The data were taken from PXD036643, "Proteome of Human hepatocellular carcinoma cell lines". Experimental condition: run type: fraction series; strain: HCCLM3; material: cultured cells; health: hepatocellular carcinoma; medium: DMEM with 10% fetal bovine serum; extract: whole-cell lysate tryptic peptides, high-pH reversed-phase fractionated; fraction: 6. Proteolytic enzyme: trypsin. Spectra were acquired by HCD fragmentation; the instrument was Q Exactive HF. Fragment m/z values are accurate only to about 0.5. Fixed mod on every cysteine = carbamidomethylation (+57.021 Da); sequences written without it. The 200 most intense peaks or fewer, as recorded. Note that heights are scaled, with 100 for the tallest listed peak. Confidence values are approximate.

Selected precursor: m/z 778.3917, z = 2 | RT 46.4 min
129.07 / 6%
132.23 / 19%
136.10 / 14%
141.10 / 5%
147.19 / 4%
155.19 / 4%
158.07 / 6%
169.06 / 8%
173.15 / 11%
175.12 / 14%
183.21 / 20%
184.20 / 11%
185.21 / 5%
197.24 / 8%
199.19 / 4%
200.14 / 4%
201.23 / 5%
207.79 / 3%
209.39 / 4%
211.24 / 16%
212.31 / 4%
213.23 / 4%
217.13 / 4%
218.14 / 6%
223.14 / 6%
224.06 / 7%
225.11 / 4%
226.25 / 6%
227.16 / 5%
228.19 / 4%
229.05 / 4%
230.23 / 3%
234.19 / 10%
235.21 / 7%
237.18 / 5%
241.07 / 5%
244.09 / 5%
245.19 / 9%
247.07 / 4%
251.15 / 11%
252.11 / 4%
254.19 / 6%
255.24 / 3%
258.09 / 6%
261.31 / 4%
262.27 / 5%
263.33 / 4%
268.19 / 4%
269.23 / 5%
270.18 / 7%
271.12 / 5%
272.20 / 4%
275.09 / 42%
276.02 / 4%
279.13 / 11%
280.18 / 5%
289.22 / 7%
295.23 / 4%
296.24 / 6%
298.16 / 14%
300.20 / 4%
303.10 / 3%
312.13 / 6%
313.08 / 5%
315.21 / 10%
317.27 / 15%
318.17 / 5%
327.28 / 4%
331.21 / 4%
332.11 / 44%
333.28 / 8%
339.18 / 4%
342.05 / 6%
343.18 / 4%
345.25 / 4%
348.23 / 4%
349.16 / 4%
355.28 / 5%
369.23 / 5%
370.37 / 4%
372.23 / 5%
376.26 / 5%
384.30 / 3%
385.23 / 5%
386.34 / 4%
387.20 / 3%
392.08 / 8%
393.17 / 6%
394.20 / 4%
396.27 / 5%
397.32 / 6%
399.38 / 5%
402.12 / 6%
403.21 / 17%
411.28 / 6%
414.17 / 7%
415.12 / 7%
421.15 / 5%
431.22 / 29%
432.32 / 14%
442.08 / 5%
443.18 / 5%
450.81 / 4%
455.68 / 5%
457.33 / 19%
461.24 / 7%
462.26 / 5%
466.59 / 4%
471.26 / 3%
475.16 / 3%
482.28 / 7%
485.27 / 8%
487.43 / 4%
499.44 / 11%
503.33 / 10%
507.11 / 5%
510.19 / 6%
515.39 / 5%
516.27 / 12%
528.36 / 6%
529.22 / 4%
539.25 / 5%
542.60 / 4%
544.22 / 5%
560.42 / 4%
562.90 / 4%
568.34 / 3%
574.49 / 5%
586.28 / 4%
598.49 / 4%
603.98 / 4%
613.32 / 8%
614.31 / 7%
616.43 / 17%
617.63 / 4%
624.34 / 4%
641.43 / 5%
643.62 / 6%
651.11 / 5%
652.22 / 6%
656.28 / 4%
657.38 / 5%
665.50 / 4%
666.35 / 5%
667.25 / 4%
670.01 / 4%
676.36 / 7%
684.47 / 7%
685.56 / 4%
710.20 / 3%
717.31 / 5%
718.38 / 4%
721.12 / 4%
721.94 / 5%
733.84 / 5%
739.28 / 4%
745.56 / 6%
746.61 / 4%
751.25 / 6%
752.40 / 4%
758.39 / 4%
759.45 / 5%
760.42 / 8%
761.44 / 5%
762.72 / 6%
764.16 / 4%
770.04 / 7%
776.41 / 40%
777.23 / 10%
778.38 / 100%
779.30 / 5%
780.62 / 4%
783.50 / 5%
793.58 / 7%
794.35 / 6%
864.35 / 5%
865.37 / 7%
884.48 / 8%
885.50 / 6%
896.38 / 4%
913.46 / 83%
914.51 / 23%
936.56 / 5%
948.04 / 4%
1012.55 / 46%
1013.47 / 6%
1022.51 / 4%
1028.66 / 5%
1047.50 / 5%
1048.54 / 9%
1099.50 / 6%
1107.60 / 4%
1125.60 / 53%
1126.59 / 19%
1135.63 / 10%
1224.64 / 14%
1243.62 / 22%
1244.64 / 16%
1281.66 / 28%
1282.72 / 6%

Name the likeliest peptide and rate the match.
NCGVLVHCLAGISR
Confidence: 0.99
Runners-up: none in contention

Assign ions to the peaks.
158.07: y1-NH3
175.12: y1
245.19: y2-NH3
247.07: a2
258.09: b2-NH3
275.09: b2
332.11: b3
403.21: a4
414.17: b4-NH3
431.22: b4
457.33: y8^2
485.27: y5-H2O
503.33: y5
516.27: a5
544.22: b5
616.43: y6
758.39: y7-H2O
913.46: y8
914.51: y8+i
1012.55: y9
1013.47: y9+i
1125.60: y10
1126.59: y10+i
1224.64: y11
1281.66: y12
1282.72: y12+i